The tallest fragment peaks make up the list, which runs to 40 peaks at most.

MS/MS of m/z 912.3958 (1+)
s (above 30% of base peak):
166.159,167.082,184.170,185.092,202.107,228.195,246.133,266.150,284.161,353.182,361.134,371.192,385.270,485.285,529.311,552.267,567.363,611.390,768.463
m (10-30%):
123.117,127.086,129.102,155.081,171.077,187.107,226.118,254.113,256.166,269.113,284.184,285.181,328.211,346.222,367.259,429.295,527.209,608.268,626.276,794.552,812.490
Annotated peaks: 269.113 = y2, 552.267 = y5, 361.134 = b4, 527.209 = b6-H2O, 626.276 = b7-H2O
Best candidate: ASDSPSVSY, 0.90
Chemical formula: C38H57N9O17
Mass error: +1.4 ppm
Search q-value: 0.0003
From protein: Patched domain-containing protein 4 (PTCHD4, Q6ZW05)
Residues: 496-504
Observed mass: 911.389 Da
Stretches of unproven order: A1-S4, P5-V7, S8-Y9

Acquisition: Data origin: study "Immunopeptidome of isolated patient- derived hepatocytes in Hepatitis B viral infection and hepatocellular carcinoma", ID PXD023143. Taxon: Homo sapiens. Conditions of this sample: extract: HLA-I bound peptides (immunoprecipitation). Digestion protocol: none (no protease). The mass spectrometer used was Orbitrap Fusion Lumos, with HCD as the fragmentation method.